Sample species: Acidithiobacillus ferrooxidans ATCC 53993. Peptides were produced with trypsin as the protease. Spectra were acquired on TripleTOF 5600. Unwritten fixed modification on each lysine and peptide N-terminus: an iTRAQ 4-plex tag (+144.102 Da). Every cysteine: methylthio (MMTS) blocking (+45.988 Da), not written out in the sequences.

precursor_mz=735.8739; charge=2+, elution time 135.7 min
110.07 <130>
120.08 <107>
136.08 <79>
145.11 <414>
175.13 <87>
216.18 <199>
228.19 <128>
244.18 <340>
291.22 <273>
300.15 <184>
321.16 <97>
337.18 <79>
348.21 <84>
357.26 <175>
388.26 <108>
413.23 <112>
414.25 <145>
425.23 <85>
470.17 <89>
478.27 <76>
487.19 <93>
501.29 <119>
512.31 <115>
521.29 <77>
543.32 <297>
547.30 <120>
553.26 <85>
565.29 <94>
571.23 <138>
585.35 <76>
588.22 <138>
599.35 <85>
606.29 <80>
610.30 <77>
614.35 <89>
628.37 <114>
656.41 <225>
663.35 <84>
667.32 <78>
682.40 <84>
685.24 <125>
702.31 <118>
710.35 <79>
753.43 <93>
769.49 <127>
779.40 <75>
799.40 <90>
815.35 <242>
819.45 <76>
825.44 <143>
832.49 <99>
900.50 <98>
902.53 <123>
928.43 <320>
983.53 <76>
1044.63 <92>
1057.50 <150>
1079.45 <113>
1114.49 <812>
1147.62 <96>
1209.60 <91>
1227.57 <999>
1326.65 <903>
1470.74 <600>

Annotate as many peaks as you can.
588.22 y4 | 815.35 y6 +IN | 928.43 y7 +L | 1114.49 y9 +GE | 1227.57 y10 +I | 244.18 b1 +V | 357.26 b2 +I | 543.32 b4 +GE | 656.41 b5 +L | 769.49 b6 +I | 685.24 y5-NH3 | 216.18 a1 | 1470.74 precursor | 300.15 IGE internal | 413.23 IGEL internal

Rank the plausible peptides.
* VIGELINTCYR [secure]

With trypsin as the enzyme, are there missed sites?
None.

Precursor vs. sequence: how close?
The calculated m/z comes out at 735.8819, for an error of -10.9 ppm.